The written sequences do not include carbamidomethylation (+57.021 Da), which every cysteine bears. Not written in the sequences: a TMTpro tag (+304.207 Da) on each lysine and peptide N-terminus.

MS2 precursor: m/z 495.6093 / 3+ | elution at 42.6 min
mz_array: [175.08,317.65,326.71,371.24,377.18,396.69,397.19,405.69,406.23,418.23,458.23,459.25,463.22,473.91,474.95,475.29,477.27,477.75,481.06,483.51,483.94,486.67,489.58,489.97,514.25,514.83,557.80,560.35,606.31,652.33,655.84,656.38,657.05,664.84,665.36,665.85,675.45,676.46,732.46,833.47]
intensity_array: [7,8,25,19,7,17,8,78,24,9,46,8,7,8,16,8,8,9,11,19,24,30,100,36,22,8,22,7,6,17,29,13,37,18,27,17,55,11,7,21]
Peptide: RVDGTGHLATPG (confident, 99%)
Elemental formula: C57[13C]7H106N18[15N]2O20
Calculated mass: 1483.8068 Da
Precursor mass error: -0.5 ppm
Matched intensity: 56%
Bonds covered: 7 of 11
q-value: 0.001
Termini: one end was not made by the enzyme
Identified fragments: y7-H2O++ (317.65), y7++ (326.71), y8++ (377.18), y9-H2O++ (396.69), y9++ (405.69), y5 (458.23), y5 M+1 (459.25), y10++ (463.22), precursor-H2O+++ (489.58), b7++ (514.25), b2 (560.35), b9++ (606.31), y7 (652.33), b10++ (657.05), b3 (675.45), b3 M+1 (676.46), b4 (732.46), b5 (833.47)

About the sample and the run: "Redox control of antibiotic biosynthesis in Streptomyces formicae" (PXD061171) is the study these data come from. Taxon: Streptomyces formicae. Sample conditions: material: whole-cell biomass; medium: SFM agar; time: 5 days growth. Peptides were generated by digestion with trypsin. Which instrument and fragmentation? Orbitrap Eclipse and CID. MS2 resolution: low (0.5 m/z tolerance).